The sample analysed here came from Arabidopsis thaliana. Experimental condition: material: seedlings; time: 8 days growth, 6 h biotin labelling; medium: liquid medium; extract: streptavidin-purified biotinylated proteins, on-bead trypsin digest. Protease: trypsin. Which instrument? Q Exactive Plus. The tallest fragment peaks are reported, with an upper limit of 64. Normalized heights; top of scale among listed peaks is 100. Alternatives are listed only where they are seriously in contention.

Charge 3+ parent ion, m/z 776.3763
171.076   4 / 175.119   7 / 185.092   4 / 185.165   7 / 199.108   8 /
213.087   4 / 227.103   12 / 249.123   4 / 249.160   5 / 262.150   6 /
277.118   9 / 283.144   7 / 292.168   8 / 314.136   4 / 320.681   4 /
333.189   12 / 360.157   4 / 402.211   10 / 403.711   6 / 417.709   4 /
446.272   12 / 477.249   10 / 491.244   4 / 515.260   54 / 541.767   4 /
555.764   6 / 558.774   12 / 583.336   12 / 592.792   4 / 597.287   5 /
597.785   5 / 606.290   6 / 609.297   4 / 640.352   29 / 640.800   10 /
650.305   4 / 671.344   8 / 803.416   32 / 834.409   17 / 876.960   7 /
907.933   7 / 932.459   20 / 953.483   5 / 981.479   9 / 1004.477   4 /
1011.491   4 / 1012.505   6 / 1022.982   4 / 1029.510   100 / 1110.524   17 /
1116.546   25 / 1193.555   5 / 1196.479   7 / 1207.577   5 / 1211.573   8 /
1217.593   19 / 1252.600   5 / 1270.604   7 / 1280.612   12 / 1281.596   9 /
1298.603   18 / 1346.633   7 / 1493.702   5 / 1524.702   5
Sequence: RKEQEYFETSPEYGHLASR
Conf.: very strong, 99%
Formula: C102H151N29O34 | Theoretical neutral mass: 2326.0978 Da | Precursor neutral mass: 2326.107 Da
Matched peaks: 175.119 y1, 262.150 y2, 333.189 y3, 446.272 y4, 583.336 y5, 292.168 y5²⁺, 640.352 y6, 320.681 y6²⁺, 803.416 y7, 402.211 y7²⁺, 932.459 y8, 1029.510 y9, 515.260 y9²⁺, 1116.546 y10, 558.774 y10²⁺, 1217.593 y11, 609.297 y11²⁺, 1346.633 y12, 1493.702 y13, 671.344 b5, 834.409 b6, 417.709 b6²⁺, 981.479 b7, 491.244 b7²⁺, 1110.524 b8, 555.764 b8²⁺, 1211.573 b9, 606.290 b9²⁺, 1298.603 b10, 1524.702 b12, 1011.491 y9-H2O, 1193.555 b9-H2O, 597.287 b9-H2O²⁺, 640.800 b10-H2O²⁺, 953.483 a7, 1270.604 a10, 185.092 internal-SP, 199.108 internal-PE-CO, 227.103 internal-PE, 249.123 internal-FE-CO, 277.118 internal-FE, 314.136 internal-SPE, 597.785 b9-H2O²⁺ M+1